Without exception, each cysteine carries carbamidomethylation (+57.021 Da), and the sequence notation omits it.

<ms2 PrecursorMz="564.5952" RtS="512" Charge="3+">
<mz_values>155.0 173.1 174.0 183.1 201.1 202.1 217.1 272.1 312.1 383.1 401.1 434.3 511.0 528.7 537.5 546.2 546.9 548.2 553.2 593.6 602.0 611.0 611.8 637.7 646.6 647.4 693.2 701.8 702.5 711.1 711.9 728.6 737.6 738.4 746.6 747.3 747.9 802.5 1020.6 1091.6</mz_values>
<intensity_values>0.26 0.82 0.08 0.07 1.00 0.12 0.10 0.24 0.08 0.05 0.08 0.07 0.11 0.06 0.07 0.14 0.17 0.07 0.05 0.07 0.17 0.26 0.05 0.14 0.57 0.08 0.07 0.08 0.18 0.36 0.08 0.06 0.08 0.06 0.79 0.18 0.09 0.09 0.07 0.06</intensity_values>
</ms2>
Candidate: AEAEAEATNEKNKSEA
Estimated probability: 0.99
Alternatives: -
Mods: none; Error: -0.5 ppm; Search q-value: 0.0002; Source protein: Large ribosomal subunit protein bL25 (rplY, A9W5L4); Location: 213-228; Protein's organism: Methylorubrum extorquens; Precursor neutral mass: 1690.764 Da
Fragment assignments: 173.1 -> a2 | 183.1 -> b2-H2O | 201.1 -> b2 | 272.1 -> b3 | 383.1 -> b4-H2O | 401.1 -> b4 | 434.3 -> y4 | 511.0 -> y9++ | 537.5 -> y10-H2O++ | 546.2 -> y10++ | 548.2 -> y5 | 602.0 -> y11-H2O++ | 611.0 -> y11++ | 646.6 -> y12++ | 701.8 -> y13-H2O++ | 711.1 -> y13++ | 728.6 -> b14-H2O++ | 737.6 -> b14++ or y14-H2O++ | 746.6 -> y14++ | 1020.6 -> y9 | 1091.6 -> y10

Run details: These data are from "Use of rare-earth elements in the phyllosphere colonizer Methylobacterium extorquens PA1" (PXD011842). The material is from Methylorubrum extorquens PA1. Sample conditions: strain: PA1; material: bacterial cells. The peptides come from proteins digested with trypsin. Acquisition details: instrument Orbitrap Fusion, fragmentation HCD. Expect fragment mass errors of up to 0.5 m/z.